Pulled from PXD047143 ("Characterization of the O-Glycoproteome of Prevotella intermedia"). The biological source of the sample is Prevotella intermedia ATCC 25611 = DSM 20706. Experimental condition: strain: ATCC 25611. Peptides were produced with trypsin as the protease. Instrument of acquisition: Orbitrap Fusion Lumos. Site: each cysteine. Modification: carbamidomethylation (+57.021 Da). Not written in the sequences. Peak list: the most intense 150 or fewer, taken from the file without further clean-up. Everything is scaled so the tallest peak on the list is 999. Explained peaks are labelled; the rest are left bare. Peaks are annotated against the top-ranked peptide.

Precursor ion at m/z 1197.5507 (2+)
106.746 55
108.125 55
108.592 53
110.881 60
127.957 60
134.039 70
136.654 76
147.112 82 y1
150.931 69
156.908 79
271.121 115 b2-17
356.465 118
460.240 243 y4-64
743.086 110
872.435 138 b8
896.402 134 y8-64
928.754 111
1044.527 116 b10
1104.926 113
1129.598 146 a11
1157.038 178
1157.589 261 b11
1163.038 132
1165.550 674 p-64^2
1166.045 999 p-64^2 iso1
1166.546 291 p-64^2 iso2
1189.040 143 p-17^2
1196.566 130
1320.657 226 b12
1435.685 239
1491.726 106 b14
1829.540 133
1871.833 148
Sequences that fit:
* MRPGLTSEATLYNGYTDTM[Oxidation]EK	0.90
Mods: oxidation on M19; Share of listed intensity explained: 65%; Measured neutral mass: 2393.087 Da